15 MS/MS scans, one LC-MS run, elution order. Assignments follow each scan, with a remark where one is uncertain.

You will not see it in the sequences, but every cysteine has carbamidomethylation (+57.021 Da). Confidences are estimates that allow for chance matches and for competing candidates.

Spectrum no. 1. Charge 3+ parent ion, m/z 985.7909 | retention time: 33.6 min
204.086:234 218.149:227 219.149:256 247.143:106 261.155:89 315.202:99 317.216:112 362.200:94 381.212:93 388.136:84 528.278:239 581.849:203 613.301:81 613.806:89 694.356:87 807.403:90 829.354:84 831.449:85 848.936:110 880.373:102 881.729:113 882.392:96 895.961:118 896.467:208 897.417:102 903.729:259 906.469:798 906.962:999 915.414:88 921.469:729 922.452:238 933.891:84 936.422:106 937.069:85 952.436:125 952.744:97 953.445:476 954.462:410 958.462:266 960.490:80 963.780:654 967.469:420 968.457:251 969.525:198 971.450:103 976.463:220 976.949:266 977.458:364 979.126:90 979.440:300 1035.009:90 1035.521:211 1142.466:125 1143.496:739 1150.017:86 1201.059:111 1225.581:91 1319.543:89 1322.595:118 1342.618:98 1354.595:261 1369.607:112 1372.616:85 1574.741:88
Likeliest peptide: VFCM[Oxidation]TDDKEDKTLEHQEHFTEVAK as its M+2 isotope
Assignment confidence: 75%
Explained peaks:
  218.149 y2
  317.216 y3
  831.449 y7
  960.490 y8
  1225.581 y10
  613.301 y10(2+)
  848.936 y14(2+)
  1035.009 y17(2+)
  247.143 b2
  1142.466 b9
  219.149 a2
  963.780 precursor-CH4SO(3+)
  979.126 precursor-H2O(3+)
  979.440 precursor-NH3(3+)
  613.806 y10(2+) M+1

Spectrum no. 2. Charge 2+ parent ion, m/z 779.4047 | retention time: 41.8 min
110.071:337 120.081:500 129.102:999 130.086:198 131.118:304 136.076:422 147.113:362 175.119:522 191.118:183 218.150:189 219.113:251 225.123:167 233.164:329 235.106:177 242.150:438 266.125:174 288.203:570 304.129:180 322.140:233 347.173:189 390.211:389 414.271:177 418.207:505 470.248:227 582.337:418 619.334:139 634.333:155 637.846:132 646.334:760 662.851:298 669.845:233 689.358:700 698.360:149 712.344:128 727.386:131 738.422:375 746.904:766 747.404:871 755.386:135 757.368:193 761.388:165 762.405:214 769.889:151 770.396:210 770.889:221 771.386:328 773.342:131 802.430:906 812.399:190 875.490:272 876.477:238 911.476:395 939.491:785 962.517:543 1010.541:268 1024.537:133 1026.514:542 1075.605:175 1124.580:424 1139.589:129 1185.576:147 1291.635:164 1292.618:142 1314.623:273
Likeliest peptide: AFAGAISHGVPNM[Oxidation]IR as its M+1 isotope
Assignment confidence: 95%
Mods: oxidation on M13 | Molecular formula: C68H109N21O19S | Organism: Nasonia vitripennis | Residues whose order the peaks leave open: A1-F2, P11-M13
Explained peaks:
  175.119 y1
  288.203 y2
  646.334 y5
  802.430 y7
  939.491 y8
  470.248 y8(2+)
  1026.514 y9
  1139.589 y10
  634.333 y12(2+)
  669.845 y13(2+)
  219.113 b2
  347.173 b4
  418.207 b5
  755.386 b8
  812.399 b9
  911.476 b10
  582.337 y5-CH4SO
  738.422 y7-CH4SO
  962.517 y9-CH4SO
  1075.605 y10-CH4SO
  191.118 a2
  390.211 a5
  727.386 a8
  746.904 precursor-CH4SO(2+)
  769.889 precursor-H2O(2+)
  770.396 precursor-NH3(2+)
  242.150 internal GAI
  110.071 imm(H)
  120.081 imm(F)
  747.404 precursor-CH4SO(2+) M+1

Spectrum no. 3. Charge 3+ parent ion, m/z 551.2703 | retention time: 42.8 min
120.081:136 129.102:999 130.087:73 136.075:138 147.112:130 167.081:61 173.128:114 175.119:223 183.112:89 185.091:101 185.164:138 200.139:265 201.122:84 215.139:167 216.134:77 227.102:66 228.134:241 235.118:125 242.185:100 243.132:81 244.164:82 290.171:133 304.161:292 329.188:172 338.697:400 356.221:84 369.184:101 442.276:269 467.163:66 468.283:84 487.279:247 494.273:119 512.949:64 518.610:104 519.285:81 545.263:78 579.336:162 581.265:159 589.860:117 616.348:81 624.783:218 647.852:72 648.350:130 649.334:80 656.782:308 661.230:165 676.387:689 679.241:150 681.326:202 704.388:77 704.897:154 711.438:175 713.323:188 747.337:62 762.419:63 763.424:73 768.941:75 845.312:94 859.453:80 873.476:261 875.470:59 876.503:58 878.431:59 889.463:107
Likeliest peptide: ERT[Phospho]PDPSLPHIGPR
Assignment confidence: 98%
Mods: phosphorylation on T3 | Molecular formula: C68H111N22O24P | Mass error: +0.7 ppm | Organism: Nasonia vitripennis | Residues whose order the peaks leave open: E1-T3, P4-D5, S7-L8, G12-P13
Explained peaks:
  175.119 y1
  329.188 y3
  442.276 y4
  579.336 y5
  290.171 y5(2+)
  676.387 y6
  338.697 y6(2+)
  876.503 y8
  487.279 y9(2+)
  467.163 b3
  679.241 b5
  369.184 b3-H3PO4
  581.265 b5-H3PO4
  661.230 b5-H2O
  845.312 b7-H2O
  878.431 b8-H3PO4
  518.610 precursor-H3PO4(3+)
  545.263 precursor-H2O(3+)

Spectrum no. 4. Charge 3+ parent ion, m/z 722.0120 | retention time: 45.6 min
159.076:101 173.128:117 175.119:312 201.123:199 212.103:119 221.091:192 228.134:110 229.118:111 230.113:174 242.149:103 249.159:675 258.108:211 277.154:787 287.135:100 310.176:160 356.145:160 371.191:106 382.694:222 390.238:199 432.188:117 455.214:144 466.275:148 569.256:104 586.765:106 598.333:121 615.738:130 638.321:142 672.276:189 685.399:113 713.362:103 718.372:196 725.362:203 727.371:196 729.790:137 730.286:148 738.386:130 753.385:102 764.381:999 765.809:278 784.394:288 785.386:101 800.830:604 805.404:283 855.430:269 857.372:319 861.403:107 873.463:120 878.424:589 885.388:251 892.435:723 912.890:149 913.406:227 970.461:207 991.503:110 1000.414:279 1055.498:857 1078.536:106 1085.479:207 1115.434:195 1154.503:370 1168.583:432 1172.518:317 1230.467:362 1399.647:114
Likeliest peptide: VRVENEGADDSLNPEEVYK as its M+1 isotope
Assignment confidence: 99%
Mods: none | Molecular formula: C91H143N25O36 | Residues whose order the peaks leave open: V1-N5, P14-V17, Y18-K19
Explained peaks:
  310.176 y2
  764.381 y6
  382.694 y6(2+)
  878.424 y7
  991.503 y8
  1078.536 y9
  598.333 b5
  727.371 b6
  784.394 b7
  855.430 b8
  970.461 b9
  1085.479 b10
  1172.518 b11
  586.765 b11(2+)
  1399.647 b13
  861.403 y7-NH3
  466.275 b4-H2O
  1154.503 b11-H2O
  258.108 internal EGA
  356.145 internal PEE
  455.214 internal PEEV

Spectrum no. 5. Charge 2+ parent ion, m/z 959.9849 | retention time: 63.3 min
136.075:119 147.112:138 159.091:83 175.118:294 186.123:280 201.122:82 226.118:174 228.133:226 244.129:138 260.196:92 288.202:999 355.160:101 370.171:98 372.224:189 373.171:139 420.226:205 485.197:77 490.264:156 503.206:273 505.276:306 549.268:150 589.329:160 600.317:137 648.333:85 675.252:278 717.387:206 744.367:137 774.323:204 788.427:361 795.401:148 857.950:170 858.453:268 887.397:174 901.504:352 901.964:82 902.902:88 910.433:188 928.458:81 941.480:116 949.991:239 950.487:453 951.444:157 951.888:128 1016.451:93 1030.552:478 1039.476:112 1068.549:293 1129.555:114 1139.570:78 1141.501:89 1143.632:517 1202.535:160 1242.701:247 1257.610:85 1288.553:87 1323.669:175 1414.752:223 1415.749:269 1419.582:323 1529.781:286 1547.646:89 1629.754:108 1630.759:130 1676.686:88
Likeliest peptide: SDGKDGDVIELAQVSDIR as its M+2 isotope
Assignment confidence: 99%
Mods: none | Molecular formula: C79H133N23O32 | Residues whose order the peaks leave open: S1-D2, G3-K4, G6-D7, S15-D16
Explained peaks:
  175.118 y1
  288.202 y2
  490.264 y4
  589.329 y5
  717.387 y6
  788.427 y7
  901.504 y8
  1030.552 y9
  1143.632 y10
  1242.701 y11
  1414.752 y13
  1529.781 y14
  857.950 y16(2+)
  503.206 b5
  675.252 b7
  774.323 b8
  1016.451 b10
  1629.754 b16
  370.171 b4-H2O
  485.197 b5-H2O
  186.123 internal GK
  228.133 internal QV
  244.129 internal KD
  858.453 y16(2+) M+1
  1415.749 y13 M+1
  1630.759 b16 M+1

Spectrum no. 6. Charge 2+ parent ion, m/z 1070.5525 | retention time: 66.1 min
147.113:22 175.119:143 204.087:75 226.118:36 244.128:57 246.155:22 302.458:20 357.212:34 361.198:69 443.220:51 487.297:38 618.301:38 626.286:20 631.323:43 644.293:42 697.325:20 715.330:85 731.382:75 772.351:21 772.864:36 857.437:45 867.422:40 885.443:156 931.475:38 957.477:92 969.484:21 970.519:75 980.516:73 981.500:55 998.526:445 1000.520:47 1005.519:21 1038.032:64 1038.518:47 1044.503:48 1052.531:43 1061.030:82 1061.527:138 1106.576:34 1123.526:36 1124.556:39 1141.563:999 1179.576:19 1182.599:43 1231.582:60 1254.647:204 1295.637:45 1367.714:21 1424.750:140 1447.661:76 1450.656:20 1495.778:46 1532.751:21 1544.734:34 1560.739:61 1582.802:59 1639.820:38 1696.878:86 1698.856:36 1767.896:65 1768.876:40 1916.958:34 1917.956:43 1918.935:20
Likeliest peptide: KDQAGGSAGLIPSPELQEWR as its M+1 isotope
Assignment confidence: 99%
Mods: none | Molecular formula: C93H147N27O31 | Residues whose order the peaks leave open: K1-D2, P14-E15, Q17-E18
Explained peaks:
  175.119 y1
  361.198 y2
  618.301 y4
  731.382 y5
  957.477 y7
  1044.503 y8
  1141.563 y9
  1254.647 y10
  1367.714 y11
  1424.750 y12
  1495.778 y13
  1582.802 y14
  1639.820 y15
  1696.878 y16
  1767.896 y17
  244.128 b2
  443.220 b4
  644.293 b7
  715.330 b8
  772.351 b9
  885.443 b10
  998.526 b11
  1182.599 b13
  1124.556 y9-NH3
  226.118 b2-H2O
  626.286 b7-H2O
  697.325 b8-H2O
  867.422 b10-H2O
  980.516 b11-H2O
  981.500 b11-NH3
  631.323 b14-H2O(2+)
  1061.030 precursor-H2O(2+)
  1061.527 precursor-NH3(2+)

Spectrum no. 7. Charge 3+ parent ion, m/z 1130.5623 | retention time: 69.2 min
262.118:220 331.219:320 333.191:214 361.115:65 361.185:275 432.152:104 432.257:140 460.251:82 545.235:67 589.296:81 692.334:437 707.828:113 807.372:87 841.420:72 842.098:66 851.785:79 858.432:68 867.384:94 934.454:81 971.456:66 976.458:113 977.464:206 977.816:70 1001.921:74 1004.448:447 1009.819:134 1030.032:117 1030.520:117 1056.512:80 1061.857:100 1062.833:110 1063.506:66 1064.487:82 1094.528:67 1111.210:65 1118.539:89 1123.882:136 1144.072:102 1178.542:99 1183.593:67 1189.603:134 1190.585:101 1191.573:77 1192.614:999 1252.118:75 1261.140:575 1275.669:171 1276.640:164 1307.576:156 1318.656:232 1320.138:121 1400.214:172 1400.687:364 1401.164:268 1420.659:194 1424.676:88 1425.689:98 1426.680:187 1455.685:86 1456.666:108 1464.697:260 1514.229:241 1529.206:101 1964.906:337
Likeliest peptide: GFGVVEYDHPVESVQAISMLHNQQLYDRR as its M+2 isotope
Assignment confidence: 90%
Mods: none | Molecular formula: C149H227N43O46S | Residues whose order the peaks leave open: G1-F2, V11-E12, S13-D27
Explained peaks:
  331.219 y2
  1030.032 y17(2+)
  1144.072 y19(2+)
  1192.614 y20(2+)
  1261.140 y21(2+)
  1318.656 y22(2+)
  1464.697 y24(2+)
  1514.229 y25(2+)
  1061.857 y27(3+)
  262.118 b3
  361.185 b4
  460.251 b5
  589.296 b6
  867.384 b8
  1004.448 b9
  1529.206 b27(2+)
  1183.593 y20-H2O(2+)
  1252.118 y21-H2O(2+)
  1455.685 y24-H2O(2+)
  333.191 a4
  432.257 a5
  1123.882 precursor-H2O(3+)

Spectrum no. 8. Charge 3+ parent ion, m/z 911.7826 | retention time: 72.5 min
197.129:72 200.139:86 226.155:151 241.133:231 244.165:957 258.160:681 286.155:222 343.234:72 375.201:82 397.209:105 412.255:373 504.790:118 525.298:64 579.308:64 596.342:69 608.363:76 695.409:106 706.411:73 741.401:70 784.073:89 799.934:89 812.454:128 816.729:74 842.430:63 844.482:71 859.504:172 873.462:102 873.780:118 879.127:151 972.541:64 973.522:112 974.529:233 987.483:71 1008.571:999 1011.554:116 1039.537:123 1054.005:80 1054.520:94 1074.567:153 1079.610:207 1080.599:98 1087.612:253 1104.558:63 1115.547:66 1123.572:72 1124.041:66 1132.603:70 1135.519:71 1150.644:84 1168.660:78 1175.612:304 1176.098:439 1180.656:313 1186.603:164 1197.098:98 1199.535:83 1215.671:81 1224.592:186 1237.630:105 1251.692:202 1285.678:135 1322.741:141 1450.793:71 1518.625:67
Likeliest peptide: WVSDGS[Phospho]PTHSSTPVKIDGALQFVPK
Assignment confidence: 75%
Explained peaks:
  244.165 y2
  343.234 y3
  859.504 y8
  974.529 y9
  1087.612 y10
  608.363 y11(2+)
  706.411 y13(2+)
  1011.554 y19(2+)
  1123.572 y21(2+)
  1224.592 y23(2+)
  816.729 y23(3+)
  286.155 b2
  1518.625 b14
  226.155 y2-H2O
  1074.567 y21-H3PO4(2+)
  1175.612 y23-H3PO4(2+)
  258.160 a2
  879.127 precursor-H3PO4(3+)
  375.201 internal QFV

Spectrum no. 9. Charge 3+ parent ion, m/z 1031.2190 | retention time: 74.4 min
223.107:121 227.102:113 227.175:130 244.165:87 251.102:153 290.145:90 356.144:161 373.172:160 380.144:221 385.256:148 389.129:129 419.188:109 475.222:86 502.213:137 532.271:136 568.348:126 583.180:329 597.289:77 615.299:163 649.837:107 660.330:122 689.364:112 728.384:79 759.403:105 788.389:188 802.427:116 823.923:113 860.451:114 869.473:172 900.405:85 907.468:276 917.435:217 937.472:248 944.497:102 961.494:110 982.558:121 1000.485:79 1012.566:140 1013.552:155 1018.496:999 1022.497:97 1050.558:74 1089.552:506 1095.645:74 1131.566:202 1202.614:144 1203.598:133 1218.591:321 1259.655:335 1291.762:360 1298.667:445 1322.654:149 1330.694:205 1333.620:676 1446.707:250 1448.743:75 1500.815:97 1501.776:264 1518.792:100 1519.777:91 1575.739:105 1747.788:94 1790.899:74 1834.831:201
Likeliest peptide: KLPEPEEGVAGGASPVAGLAGIAGTTSTGEPLR as its M+2 isotope
Assignment confidence: 90%
Mods: none | Molecular formula: C133H221N37O47 | Residues whose order the peaks leave open: K1-A10, G11-S14, P15-V16, S27-E30, P31-R33
Explained peaks:
  385.256 y3
  759.403 y7
  860.451 y8
  961.494 y9
  1018.496 y10
  1089.552 y11
  1202.614 y12
  1259.655 y13
  1330.694 y14
  1500.815 y16
  1050.558 b10
  1322.654 b14
  1518.792 b16
  823.923 b18(2+)
  944.497 b21(2+)
  1218.591 b13-NH3
  1501.776 b16-NH3
  907.468 b20-NH3(2+)
  356.144 internal EPE

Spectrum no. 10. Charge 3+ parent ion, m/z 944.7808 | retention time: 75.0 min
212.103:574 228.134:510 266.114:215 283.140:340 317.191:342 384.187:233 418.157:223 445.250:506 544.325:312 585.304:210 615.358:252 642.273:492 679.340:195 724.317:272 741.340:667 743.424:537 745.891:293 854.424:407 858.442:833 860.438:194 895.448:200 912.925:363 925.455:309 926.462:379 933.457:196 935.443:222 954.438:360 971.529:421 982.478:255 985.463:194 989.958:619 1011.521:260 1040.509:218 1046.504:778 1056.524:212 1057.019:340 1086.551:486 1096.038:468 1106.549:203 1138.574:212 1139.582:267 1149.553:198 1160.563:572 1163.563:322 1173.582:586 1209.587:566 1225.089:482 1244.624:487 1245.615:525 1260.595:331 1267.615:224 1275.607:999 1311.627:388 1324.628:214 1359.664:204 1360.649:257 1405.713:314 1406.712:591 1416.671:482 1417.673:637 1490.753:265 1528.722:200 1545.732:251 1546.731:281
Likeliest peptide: NPATEEVIANVQQGDASDIDQAVQAAR plus a sodium ion in place of a proton (+21.982 Da), site not determined
Assignment confidence: 90%
Organism: Nasonia vitripennis
Explained peaks:
  317.191 y3
  445.250 y4
  544.325 y5
  615.358 y6
  743.424 y7
  858.442 y8
  971.529 y9
  1086.551 y10
  1173.582 y11
  1244.624 y12
  954.438 y18(2+)
  989.958 y19(2+)
  1046.504 y20(2+)
  1096.038 y21(2+)
  1160.563 y22(2+)
  1225.089 y23(2+)
  1275.607 y24(2+)
  1359.664 y26(2+)
  212.103 b2
  283.140 b3
  384.187 b4
  642.273 b6
  741.340 b7
  854.424 b8
  925.455 b9
  1138.574 b11
  266.114 b3-NH3
  724.317 b7-NH3
  1416.671 precursor(2+)
  228.134 internal VQ
  1139.582 b11 M+1

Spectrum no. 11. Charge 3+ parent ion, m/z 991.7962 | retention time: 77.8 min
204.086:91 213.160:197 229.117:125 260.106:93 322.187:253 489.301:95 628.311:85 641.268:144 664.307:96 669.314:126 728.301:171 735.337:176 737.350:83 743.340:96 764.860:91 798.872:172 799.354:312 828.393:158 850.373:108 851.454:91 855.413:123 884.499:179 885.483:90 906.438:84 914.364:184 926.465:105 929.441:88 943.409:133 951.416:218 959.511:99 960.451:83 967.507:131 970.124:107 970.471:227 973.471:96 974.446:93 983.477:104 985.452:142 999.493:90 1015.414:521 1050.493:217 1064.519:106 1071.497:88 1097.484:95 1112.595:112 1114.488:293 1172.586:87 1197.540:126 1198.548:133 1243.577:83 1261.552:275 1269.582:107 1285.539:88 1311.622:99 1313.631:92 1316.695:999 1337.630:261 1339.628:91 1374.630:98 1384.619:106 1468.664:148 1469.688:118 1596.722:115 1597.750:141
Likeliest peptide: IVVSNIHGEDSGEMQLFVTDASGM[Oxidation]DFR as its M+3 isotope
Assignment confidence: 99%
Mods: oxidation on M24 | Molecular formula: C126H196N34O45S2 | Residues whose order the peaks leave open: I1-V2, V3-D10, S11-E13, D20-A21, G23-D25, F26-R27
Explained peaks:
  322.187 y2
  641.268 y5
  728.301 y6
  914.364 y8
  1015.414 y9
  1114.488 y10
  1261.552 y11
  1374.630 y12
  213.160 b2
  1064.519 b10
  1337.630 b13
  669.314 b13(2+)
  1468.664 b14
  1596.722 b15
  798.872 b15(2+)
  855.413 b16(2+)
  664.307 y6-CH4SO
  735.337 y7-CH4SO
  951.416 y9-CH4SO
  743.340 y13-NH3(2+)

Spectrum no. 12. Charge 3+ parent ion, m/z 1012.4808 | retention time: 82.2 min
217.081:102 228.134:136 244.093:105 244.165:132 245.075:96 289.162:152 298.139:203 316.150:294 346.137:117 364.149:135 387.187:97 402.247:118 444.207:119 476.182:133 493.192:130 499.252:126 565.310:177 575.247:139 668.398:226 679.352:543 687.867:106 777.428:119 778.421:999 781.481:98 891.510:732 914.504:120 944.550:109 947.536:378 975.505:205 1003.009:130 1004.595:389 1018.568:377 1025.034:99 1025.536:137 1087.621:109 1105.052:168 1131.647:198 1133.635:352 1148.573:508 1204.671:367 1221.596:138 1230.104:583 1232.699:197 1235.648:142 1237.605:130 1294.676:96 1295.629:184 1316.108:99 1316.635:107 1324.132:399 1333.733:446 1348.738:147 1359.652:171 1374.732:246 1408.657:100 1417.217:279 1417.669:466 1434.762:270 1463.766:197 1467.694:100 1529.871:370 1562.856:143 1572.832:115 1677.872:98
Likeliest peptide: VTDAGMYSCVSNADKTEAELIVNYLNR as its M+2 isotope
Assignment confidence: 99%
Mods: only the fixed ones | Molecular formula: C128H205N35O46S2 | Residues whose order the peaks leave open: T2-D3, S11-A13, N26-R27
Explained peaks:
  289.162 y2
  402.247 y3
  565.310 y4
  679.352 y5
  778.421 y6
  891.510 y7
  1004.595 y8
  1133.635 y9
  1204.671 y10
  1333.733 y11
  1434.762 y12
  1562.856 y13
  1677.872 y14
  975.505 y17(2+)
  1025.034 y18(2+)
  1105.052 y19(2+)
  1148.573 y20(2+)
  1230.104 y21(2+)
  1295.629 y22(2+)
  1324.132 y23(2+)
  1359.652 y24(2+)
  1467.694 y26(2+)
  316.150 b3
  387.187 b4
  444.207 b5
  575.247 b6
  1221.596 y21-NH3(2+)
  1408.657 y25-NH3(2+)
  298.139 b3-H2O
  217.081 internal TD
  228.134 internal LN
  244.093 internal DAG
  1025.536 y18(2+) M+1

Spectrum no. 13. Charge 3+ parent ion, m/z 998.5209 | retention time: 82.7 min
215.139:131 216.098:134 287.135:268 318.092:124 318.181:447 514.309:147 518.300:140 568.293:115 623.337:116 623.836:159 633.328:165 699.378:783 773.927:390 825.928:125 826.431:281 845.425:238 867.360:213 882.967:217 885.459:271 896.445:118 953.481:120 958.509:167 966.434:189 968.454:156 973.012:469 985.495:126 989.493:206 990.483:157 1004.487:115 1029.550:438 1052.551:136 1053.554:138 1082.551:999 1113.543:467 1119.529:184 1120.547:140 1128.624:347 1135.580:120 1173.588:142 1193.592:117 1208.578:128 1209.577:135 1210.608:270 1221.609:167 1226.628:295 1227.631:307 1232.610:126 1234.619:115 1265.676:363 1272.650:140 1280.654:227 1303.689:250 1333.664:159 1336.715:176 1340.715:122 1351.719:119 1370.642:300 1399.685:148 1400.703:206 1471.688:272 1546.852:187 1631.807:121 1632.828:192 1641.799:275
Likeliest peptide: TFKDIYQGVTVVGLTCQPYEELYIR as its M+1 isotope
Assignment confidence: 90%
Mods: only the fixed ones | Molecular formula: C137H210N32O41S | Organism: Nasonia vitripennis | Residues whose order the peaks leave open: T1-Q7, T10-V12, G13-L14, Y19-R25
Explained peaks:
  985.495 y7
  1082.551 y8
  1210.608 y9
  1370.642 y10
  1471.688 y11
  1641.799 y13
  896.445 b7
  953.481 b8
  1052.551 b9
  1351.719 b12
  968.454 y7-NH3
  1193.592 y9-NH3
  1135.580 b10-H2O
  568.293 b10-H2O(2+)
  882.967 b16-H2O(2+)
  1400.703 b24-H2O(2+)
  1053.554 b9 M+1

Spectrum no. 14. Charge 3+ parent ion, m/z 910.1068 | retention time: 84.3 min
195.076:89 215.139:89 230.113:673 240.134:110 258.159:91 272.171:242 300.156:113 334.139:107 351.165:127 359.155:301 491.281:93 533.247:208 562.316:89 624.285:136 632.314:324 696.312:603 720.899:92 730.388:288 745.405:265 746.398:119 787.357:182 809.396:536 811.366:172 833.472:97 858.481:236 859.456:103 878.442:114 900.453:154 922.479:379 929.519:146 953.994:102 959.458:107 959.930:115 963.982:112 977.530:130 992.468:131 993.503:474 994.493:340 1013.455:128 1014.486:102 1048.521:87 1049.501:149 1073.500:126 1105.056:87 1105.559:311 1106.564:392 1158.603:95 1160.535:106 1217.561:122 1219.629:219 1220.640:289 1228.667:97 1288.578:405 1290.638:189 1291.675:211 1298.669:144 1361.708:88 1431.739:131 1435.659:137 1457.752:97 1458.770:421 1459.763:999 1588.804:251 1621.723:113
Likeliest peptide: DTLIHTYDNSGAFGELALLYNM[Oxidation]PR as its M+1 isotope
Assignment confidence: 99%
Mods: oxidation on M22 | Molecular formula: C121H183N31O39S | Residues whose order the peaks leave open: D1-D8, G14-E15, N21-M22, P23-R24
Explained peaks:
  272.171 y2
  533.247 y4
  696.312 y5
  809.396 y6
  922.479 y7
  993.503 y8
  959.458 b8
  1073.500 b9
  1160.535 b10
  1217.561 b11
  1288.578 b12
  1435.659 b13
  1621.723 b15
  811.366 b15(2+)
  632.314 y5-CH4SO
  745.405 y6-CH4SO
  858.481 y7-CH4SO
  929.519 y8-CH4SO
  1228.667 y11-CH4SO
  300.156 internal GEL
  334.139 internal FGE

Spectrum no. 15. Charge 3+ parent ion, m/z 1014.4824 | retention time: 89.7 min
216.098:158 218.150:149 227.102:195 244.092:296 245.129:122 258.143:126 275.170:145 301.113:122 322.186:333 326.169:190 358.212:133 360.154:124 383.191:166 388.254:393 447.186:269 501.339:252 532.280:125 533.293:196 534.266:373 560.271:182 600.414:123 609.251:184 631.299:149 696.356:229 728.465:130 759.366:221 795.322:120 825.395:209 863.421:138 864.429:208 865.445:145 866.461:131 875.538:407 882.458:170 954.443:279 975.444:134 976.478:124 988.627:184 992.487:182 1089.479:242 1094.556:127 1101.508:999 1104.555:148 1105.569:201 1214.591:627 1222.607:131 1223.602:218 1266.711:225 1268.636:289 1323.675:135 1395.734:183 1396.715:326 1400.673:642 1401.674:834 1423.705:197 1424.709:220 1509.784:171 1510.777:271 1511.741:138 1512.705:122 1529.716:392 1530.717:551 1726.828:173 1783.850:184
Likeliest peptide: SPFDIAGASENPDQN[Deamidated]TEDYLFQVILQK as its M+1 isotope
Assignment confidence: 65%
Runners-up: SPFDIAGASENPDQ[Deamidated]NTEDYLFQVILQK as its M+1 isotope, 20%
Explained peaks, assuming the first:
  275.170 y2
  388.254 y3
  501.339 y4
  600.414 y5
  728.465 y6
  875.538 y7
  988.627 y8
  1266.711 y10
  1395.734 y11
  976.478 y16(2+)
  447.186 b4
  560.271 b5
  631.299 b6
  759.366 b8
  975.444 b10
  1089.479 b11
  258.143 y2-NH3
  216.098 internal GAS
  360.154 internal PFD

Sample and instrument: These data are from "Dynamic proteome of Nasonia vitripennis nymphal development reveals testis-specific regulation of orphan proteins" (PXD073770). Species sampled: Nasonia vitripennis. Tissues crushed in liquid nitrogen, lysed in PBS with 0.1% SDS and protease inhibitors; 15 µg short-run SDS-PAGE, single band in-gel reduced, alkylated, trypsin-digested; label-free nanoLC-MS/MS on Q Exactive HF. Protein cleavage by trypsin. The data come from Q Exactive HF.